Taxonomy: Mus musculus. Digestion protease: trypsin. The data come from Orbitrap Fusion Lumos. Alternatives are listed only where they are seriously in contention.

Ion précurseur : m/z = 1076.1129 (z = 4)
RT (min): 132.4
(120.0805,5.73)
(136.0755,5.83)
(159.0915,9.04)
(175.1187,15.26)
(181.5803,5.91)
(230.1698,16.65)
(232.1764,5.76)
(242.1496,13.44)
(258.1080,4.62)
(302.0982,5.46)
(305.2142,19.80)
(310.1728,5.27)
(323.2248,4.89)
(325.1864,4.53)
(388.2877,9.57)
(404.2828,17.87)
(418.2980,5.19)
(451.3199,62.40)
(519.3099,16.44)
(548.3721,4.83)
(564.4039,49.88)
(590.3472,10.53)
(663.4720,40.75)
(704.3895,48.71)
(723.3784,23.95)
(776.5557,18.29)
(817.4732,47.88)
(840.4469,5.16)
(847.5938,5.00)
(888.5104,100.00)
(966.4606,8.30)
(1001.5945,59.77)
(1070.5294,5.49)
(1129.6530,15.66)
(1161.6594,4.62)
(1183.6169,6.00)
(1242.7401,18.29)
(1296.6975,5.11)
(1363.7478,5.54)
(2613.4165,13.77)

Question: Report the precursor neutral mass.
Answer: (m/z − 1.00728) × 4 = 4300.422 Da.

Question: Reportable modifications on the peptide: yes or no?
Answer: Yes - a TMTpro tag on the N-terminus, a TMTpro tag on K16 and a TMTpro tag on K31.

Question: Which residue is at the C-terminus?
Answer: That is lysine (K).

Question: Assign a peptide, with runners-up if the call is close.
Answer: (tmtpro)-VADNLAIQLTTVTEDK(tmtpro)YEILQSVDDAAIVIK(tmtpro) [98%]

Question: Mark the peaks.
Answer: 451.32 [y(1)], 564.40 [y(2)], 663.47 [y(3)], 776.56 [y(4)], 847.59 [y(5)], 404.28 [b(1)], 590.35 [b(3)], 704.39 [b(4)], 817.47 [b(5)], 888.51 [b(6)], 1001.59 [b(7)], 1129.65 [b(8)], 1242.74 [b(9)], 2613.42 [b(18)], 1363.75 [b(19)++], 242.15 [internal IQ], 258.11 [internal DAA], 302.10 [internal DDA], 840.45 [internal EDK(tmtpro)Y], 136.08 [imm(Y)], 305.21 [cleaved tag]

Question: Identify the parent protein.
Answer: Interleukin enhancer-binding factor 3 (Ilf3, Q9Z1X4), residues 128 to 158.

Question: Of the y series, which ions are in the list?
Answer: y1, y2, y3, y4 and y5.

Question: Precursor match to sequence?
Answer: Calculated m/z 1076.1133 implies an error of -0.3 ppm.

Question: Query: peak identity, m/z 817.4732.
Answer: The signal at m/z 817.4732 is annotated b(5): the first 5 residues (VADNL), charge 1+.